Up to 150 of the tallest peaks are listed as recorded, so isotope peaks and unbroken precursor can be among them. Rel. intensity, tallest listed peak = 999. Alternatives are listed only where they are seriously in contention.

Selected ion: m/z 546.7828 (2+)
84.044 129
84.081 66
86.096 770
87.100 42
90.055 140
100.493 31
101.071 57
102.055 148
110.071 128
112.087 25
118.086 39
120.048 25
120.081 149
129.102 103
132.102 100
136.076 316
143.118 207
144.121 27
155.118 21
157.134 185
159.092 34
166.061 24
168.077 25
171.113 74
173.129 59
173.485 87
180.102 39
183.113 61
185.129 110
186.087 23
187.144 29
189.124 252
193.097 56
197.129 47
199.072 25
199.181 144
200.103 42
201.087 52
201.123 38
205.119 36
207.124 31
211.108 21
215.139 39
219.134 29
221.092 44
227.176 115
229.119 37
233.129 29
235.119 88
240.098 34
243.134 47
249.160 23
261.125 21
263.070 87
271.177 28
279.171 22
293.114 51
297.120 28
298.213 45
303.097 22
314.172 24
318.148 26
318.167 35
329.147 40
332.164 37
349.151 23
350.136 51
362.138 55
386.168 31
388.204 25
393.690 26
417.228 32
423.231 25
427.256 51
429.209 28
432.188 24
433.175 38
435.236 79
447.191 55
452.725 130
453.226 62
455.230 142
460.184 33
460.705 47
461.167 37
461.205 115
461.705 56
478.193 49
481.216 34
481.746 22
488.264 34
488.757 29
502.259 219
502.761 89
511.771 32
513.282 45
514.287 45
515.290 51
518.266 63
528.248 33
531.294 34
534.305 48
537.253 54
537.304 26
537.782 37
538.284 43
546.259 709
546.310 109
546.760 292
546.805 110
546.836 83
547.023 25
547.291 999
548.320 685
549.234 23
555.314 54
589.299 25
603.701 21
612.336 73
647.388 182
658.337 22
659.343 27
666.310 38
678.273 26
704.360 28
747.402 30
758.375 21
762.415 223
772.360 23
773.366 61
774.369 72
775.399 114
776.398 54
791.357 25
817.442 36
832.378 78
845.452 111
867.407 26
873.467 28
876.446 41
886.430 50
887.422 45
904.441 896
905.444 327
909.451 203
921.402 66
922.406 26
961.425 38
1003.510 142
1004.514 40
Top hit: LLAEQGYEVA, probability 0.99
Modified residues: none | Chemical formula: C49H77N11O17 | Calculated mass: 1091.5499 Da | Precursor error: +1.1 ppm | Bonds covered: 8 of 9 | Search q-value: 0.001 | From protein: Protein sel-1 homolog 1 (SEL1L, Q9UBV2) | Protein positions: 580-589 | Organism: Homo sapiens | Observed mass: 1091.551 Da | Order not fixed by the main ion series: none
Fragment assignments: imm E-H2O (84.044) | imm L/I (86.096) | imm L/I isotope (87.100) | y1+ (90.055) | imm Q (101.071) | imm E (102.055) | imm Y (136.076) | y2-H2O+ (171.113) | y2+ (189.124) | a2+ (199.181) | b2+ (227.176) | b3+ (298.213) | internal LAE (314.172) | y3+ (318.167) | internal AEQ (329.147) | internal QGY (349.151) | internal GYE (350.136) | internal AEQG (386.168) | b4+ (427.256) | internal EQGY (478.193) | b5-H2O+ (537.304) | prec-H2O++ (537.782) | b5-NH3+ (538.284) | b5+ (555.314) | b6+ (612.336) | y6+ (666.310) | a7+ (747.402) | b7-NH3+ (758.375) | b7+ (775.399) | b7+ isotope (776.398) | a8+ (876.446) | b8-H2O+ (886.430) | b8-NH3+ (887.422) | b8+ (904.441) | b8+ isotope (905.444) | b9+ (1003.510) | b9+ isotope (1004.514)
Likely interfering peptide: ALM[+15.9949]DVPYRL, 2+, precursor 547.29. Ions: y1+ (132.102) | b2+ (185.129) | b3+ (332.164) | b4+ (447.191) | b5+ (546.259) | y4+ (548.320) | y5+ (647.388) | y6+ (762.415) | y7+ (909.451)

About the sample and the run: The sample was obtained from Homo sapiens. Sample conditions: run type: fraction series; strain: SK-N-MC expressing HLA-A*02:01; material: cells; health: Ewing sarcoma; treatment: interferon gamma; dose: 100 IU/mL; time: 24 h; extract: HLA class I peptides (bb7.2 immunoprecipitation); fraction: 6. Digestion enzyme: none used. Precursors were fragmented using HCD; instrument: Orbitrap Fusion.